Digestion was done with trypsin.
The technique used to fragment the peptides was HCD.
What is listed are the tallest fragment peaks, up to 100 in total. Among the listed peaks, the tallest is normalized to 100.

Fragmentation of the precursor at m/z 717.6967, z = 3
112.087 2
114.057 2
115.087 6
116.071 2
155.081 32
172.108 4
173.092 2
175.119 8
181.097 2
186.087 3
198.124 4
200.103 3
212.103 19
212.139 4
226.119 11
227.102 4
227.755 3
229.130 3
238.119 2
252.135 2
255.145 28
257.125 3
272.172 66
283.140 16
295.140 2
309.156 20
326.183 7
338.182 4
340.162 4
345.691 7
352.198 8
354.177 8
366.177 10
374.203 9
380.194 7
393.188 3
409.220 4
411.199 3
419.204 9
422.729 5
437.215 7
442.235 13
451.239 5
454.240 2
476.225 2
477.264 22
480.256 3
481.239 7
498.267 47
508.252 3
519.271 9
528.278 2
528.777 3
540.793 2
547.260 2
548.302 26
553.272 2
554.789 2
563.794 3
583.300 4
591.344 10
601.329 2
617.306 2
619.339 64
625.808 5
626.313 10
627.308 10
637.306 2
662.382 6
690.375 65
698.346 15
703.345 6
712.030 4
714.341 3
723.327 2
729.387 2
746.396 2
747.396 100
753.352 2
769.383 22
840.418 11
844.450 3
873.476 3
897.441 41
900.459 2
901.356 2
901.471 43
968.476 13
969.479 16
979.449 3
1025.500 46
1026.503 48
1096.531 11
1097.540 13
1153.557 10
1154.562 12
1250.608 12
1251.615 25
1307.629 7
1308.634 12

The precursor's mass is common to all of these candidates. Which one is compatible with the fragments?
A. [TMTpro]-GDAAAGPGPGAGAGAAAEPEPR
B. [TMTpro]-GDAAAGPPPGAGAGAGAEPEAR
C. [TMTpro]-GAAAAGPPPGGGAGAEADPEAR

(A)
Compare the matched b and y ions: 22 for A, 8 for B and 2 for C.

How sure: near certain, 99%
Peak assignments: 175.119 is y1 +R, 272.172 is y2 +P, 498.267 is y4 +PE, 627.308 is y5 +E, 698.346 is y6 +A, 769.383 is y7 +A, 840.418 is y8 +A, 897.441 is y9 +G, 968.476 is y10 +A, 1025.500 is y11 +G, 1096.531 is y12 +A, 1153.557 is y13 +G, 1250.608 is y14 +P, 625.808 is y14^2+, 1307.629 is y15 +G, 477.264 is b2 +[TMTpro]-GD, 548.302 is b3 +A, 619.339 is b4 +A, 690.375 is b5 +A, 747.396 is b6 +G, 844.450 is b7 +P, 901.471 is b8 +G, 255.145 is y2-NH3, 480.256 is y4-H2O, 481.239 is y4-NH3, 476.225 is y10-NH3^2+, 601.329 is b4-H2O, 729.387 is b6-H2O, 591.344 is a4, 662.382 is a5, 873.476 is a8, 712.030 is parent-NH3^3+, 155.081 is int. GP, 186.087 is int. GAG, 200.103 is int. AAG, 212.103 is int. GPG, 226.119 is int. AGP, 227.102 is int. EP, 252.135 is int. PGP, 257.125 is int. GAGA, 283.140 is int. AGPG, 309.156 is int. GPGP, 354.177 is int. PGAGA, 380.194 is int. PGPGA, 411.199 is int. PGAGAG, 437.215 is int. PGPGAG, 112.087 is immonium R-NH3, 1026.503 is y11 13C, 1097.540 is y12 13C, 1154.562 is y13 13C